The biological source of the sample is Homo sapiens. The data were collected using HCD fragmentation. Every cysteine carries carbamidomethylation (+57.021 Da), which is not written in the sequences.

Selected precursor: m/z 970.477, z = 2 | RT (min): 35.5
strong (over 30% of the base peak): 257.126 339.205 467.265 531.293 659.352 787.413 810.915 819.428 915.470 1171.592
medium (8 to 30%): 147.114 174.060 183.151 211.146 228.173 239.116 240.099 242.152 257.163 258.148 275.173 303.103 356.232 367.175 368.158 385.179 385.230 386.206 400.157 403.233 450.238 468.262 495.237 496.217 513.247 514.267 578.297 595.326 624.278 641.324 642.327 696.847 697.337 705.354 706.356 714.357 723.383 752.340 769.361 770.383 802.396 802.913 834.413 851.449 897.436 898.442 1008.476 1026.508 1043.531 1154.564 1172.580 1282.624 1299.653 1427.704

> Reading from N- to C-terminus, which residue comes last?
K = lysine.

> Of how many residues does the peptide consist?
It has 15 residues.

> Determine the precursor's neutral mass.
Multiplying (m/z − 1.00728) by 2 gives a neutral mass of 1938.939 Da.

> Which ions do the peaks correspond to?
y1 +K 147.114
y2 +Q 275.173
y3 +Q 403.233
y4 +Q 531.293
y5 +Q 659.352
y6 +Q 787.413
y7 +Q 915.470
y8 +Q 1043.531
y9 +Q 1171.592
y10 +Q 1299.653
y11 +Q 1427.704
y11^2+ 714.357
b2 +QQ 257.126
b4 +QQ 513.247
b6 +QQ 769.361
y2-H2O 257.163
y2-NH3 258.148
y3-NH3 386.206
y4-NH3 514.267
y5-NH3 642.327
y6-NH3 770.383
y7-NH3 898.442
y8-NH3 1026.508
y9-NH3 1154.564
y10-NH3 1282.624
b2-H2O 239.116
b2-NH3 240.099
b3-H2O 367.175
b3-NH3 368.158
b4-H2O 495.237
b4-NH3 496.217
b5-NH3 624.278
b6-NH3 752.340

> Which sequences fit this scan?
QQQQQQQQQQQQQQK, 0.99

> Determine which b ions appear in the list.
b2, b4 and b6.

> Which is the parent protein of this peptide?
Protein FAM171B (FAM171B, Q6P995), residues 43 to 57.

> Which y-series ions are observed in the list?
y1, y2, y3, y4, y5, y6, y7, y8, y9, y10 and y11.

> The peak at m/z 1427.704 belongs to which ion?
The identity of the m/z 1427.704 peak is y11: the last 11 residues (QQQQQQQQQQK), charge 1+.